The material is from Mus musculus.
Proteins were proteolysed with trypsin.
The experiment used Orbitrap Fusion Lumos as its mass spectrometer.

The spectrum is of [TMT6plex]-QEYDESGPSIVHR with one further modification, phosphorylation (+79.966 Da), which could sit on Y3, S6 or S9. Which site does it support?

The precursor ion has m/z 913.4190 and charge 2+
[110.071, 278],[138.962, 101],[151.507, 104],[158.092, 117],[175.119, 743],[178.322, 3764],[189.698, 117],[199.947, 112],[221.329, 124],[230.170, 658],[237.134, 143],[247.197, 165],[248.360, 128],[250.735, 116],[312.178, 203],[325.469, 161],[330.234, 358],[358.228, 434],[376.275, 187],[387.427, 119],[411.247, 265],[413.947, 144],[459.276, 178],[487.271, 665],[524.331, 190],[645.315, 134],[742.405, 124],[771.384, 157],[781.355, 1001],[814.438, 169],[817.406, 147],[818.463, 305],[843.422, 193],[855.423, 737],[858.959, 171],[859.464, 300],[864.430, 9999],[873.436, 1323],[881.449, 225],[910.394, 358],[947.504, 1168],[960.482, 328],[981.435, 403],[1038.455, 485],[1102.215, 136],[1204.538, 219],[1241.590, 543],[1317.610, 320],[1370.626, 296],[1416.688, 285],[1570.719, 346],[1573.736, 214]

The modification resides on S9; written in full, [TMT6plex]-QEYDESGPS[Phospho]IVHR. Fits S9, not S6: b6 at 981.435 and b7 at 1038.455. Ion evidence (b6 at 981.435 and b7 at 1038.455) fits S9, not Y3.

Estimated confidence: secure, 99%
Ion assignments: 175.12 is y1; 312.18 is y2; 411.25 is y3; 524.33 is y4; 358.23 is b1; 487.27 is b2; 981.44 is b6; 1038.46 is b7; 158.09 is y1-NH3; 1241.59 is y11-H3PO4; 1370.63 is y12-H3PO4; 1204.54 is b9-H3PO4; 1317.61 is b10-H3PO4; 1416.69 is b11-H3PO4; 330.23 is a1; 459.28 is a2; 864.43 is p-H3PO4 2+; 237.13 is internal-VH; 110.07 is immonium H; 230.17 is whole tag